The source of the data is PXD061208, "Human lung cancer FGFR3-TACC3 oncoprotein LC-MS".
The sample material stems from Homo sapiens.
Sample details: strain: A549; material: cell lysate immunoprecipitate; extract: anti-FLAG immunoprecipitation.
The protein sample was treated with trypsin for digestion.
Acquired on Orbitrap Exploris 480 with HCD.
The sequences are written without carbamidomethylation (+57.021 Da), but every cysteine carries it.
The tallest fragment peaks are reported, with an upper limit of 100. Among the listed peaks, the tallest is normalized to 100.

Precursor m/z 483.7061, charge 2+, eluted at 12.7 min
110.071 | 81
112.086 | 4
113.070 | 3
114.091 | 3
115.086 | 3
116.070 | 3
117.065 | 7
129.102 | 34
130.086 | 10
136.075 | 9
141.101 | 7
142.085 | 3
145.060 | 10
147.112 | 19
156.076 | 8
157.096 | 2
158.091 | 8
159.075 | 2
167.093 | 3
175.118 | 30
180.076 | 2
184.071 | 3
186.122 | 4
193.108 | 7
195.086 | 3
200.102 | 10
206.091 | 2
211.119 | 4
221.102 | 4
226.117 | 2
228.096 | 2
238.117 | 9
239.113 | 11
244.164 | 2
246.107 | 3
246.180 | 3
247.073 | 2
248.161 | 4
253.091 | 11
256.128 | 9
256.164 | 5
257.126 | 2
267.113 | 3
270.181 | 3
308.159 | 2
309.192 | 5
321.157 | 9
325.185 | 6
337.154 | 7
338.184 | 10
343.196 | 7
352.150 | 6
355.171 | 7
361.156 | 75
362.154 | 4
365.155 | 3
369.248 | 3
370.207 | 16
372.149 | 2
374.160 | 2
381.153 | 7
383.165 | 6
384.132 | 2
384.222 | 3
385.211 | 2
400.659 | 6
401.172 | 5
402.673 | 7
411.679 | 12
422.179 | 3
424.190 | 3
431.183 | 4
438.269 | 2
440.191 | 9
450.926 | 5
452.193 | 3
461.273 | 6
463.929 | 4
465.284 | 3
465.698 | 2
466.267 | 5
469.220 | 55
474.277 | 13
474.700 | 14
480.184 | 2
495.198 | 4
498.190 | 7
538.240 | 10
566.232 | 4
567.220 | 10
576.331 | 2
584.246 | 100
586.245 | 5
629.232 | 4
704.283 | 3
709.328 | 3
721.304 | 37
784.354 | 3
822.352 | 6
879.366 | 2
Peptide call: SGTHN(deam)MYR (confident, 99%)
Modifications: deamidation on N5; Bonds covered: 7 of 7; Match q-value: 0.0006; Protein match: Large ribosomal subunit protein eL20 (RPL18A, Q02543); Location: 88-95; Observed mass: 965.398 Da
Ion assignments:
110.071 → imm(H)
112.086 → imm(R-NH3)
117.065 → a2
136.075 → imm(Y)
145.060 → b2
158.091 → y1-NH3
159.075 → GT internal
175.118 → y1
211.119 → TH-CO internal
221.102 → TH-H2O internal
228.096 → b3-H2O
239.113 → TH internal
246.107 → b3
247.073 → N(deam)M internal
253.091 → HN(deam) internal
321.157 → y2-NH3
338.184 → y2
355.171 → a4
361.156 → y5 2+
365.155 → b4-H2O
383.165 → b4
384.132 → HN(deam)M internal
402.673 → y6-H2O 2+
411.679 → y6 2+
431.183 → y7-H2O 2+
440.191 → y7 2+
452.193 → y3-NH3
469.220 → y3
474.700 → precursor-H2O 2+
480.184 → b5-H2O
498.190 → b5
566.232 → y4-H2O
567.220 → y4-NH3
584.246 → y4
629.232 → b6
704.283 → y5-NH3
721.304 → y5
822.352 → y6
879.366 → y7